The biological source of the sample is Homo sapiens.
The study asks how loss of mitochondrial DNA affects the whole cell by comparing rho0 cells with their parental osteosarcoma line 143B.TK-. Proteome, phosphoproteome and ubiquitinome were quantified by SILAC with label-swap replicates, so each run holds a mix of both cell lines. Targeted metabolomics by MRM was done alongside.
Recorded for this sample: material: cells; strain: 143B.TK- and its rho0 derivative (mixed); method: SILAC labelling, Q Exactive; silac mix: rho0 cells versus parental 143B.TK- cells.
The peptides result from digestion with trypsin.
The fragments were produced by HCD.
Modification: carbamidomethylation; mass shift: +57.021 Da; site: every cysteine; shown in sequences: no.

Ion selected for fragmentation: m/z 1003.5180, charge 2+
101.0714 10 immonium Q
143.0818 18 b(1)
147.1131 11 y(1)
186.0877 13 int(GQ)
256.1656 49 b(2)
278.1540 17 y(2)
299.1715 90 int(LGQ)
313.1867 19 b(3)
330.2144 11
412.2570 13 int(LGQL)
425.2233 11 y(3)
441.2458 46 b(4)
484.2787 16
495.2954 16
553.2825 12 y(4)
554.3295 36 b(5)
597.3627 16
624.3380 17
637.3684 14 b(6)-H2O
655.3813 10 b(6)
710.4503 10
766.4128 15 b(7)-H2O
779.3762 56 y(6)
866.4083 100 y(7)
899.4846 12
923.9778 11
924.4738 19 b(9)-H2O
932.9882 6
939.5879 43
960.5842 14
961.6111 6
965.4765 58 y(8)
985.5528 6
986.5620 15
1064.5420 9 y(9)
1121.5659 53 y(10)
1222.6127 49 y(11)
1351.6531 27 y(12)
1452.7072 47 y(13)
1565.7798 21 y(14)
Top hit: (+43.01)-VLGQLTETGVVSPEQFMK (99%)
Molecular formula: C88H144N22O29S
Calculated mass: 2005.0190 Da
Precursor mass error: +1.2 ppm
From protein: Glucosamine 6-phosphate N-acetyltransferase (GNPNAT1, Q96EK6)
Species: Homo sapiens
Observed mass: 2005.021 Da